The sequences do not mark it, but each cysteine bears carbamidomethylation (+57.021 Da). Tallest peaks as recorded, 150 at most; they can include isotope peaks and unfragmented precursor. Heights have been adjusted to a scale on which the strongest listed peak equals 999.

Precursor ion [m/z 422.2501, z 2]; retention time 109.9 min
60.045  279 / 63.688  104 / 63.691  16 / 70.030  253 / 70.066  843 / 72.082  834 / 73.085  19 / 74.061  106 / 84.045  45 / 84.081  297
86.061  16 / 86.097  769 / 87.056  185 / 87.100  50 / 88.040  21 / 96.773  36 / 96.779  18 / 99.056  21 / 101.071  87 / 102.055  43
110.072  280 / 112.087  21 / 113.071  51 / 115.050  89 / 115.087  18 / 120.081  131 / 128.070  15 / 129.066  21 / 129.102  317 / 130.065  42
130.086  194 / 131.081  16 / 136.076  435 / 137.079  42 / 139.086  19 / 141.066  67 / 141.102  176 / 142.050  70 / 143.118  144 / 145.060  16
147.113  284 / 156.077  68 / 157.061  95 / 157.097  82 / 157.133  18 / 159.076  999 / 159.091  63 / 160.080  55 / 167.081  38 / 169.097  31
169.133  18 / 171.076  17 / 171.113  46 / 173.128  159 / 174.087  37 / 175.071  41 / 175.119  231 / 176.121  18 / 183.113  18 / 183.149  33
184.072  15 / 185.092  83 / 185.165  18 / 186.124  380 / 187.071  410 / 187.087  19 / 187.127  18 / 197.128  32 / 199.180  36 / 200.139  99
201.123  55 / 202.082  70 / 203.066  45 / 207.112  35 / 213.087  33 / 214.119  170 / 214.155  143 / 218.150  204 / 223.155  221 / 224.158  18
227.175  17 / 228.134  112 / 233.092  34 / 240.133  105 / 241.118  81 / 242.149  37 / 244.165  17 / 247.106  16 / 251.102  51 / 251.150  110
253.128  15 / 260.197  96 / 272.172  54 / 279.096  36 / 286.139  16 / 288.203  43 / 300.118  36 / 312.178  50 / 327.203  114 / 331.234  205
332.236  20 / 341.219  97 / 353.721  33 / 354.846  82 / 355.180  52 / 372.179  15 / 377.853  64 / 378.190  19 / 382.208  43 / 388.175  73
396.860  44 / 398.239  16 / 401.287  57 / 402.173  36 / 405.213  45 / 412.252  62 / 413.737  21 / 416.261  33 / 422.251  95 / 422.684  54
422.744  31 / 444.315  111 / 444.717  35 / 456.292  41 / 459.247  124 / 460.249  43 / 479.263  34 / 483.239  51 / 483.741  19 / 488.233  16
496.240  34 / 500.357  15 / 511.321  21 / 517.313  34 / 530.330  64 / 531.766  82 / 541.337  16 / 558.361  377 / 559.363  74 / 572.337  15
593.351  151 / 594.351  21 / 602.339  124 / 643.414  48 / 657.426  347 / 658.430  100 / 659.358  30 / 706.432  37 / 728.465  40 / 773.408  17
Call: N(deam)AVNILAK (secure)
Mods: deamidation on N1
Calculated mass: 842.4862 Da
Precursor error: -0.6 ppm
Residues whose order the peaks leave open: none
Fragment annotation: {"72.082": "immonium V", "73.085": "immonium V 13C", "84.081": "immonium K-NH3", "86.097": "immonium L/I", "87.056": "immonium N", "87.100": "immonium L/I 13C", "88.040": "a(1)", "129.102": "y(1)-H2O", "130.086": "y(1)-NH3", "147.113": "y(1)", "159.076": "a(2)", "160.080": "a(2) 13C", "187.071": "b(2)", "200.139": "y(2)-H2O", "201.123": "y(2)-NH3", "218.150": "y(2)", "286.139": "b(3)", "327.203": "internal-VNI", "331.234": "y(3)", "332.236": "y(3) 13C", "341.219": "internal-NIL", "398.239": "internal-AVNI", "412.252": "internal-NILA", "413.737": "prec-NH3++", "422.251": "prec++", "444.315": "y(4)", "496.240": "b(5)-NH3", "541.337": "y(5)-NH3", "558.361": "y(5)", "559.363": "y(5) 13C", "657.426": "y(6)", "658.430": "y(6) 13C", "728.465": "y(7)"}

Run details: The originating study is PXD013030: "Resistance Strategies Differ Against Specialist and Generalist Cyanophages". The study examines how naturally resistant marine Synechococcus cyanobacteria resist infection by specialist and generalist cyanophages, and whether resistance acts outside the cell (blocking entry) or inside it (arrest during infection). Proteomics was run on cyanobacterial cultures infected with cyanophages, plus an uninfected culture. Recorded for this sample: organism: Synechococcus; treatment: cyanophage infection. Peptides were produced with trypsin as the protease. Spectra were recorded on Q Exactive using HCD fragmentation.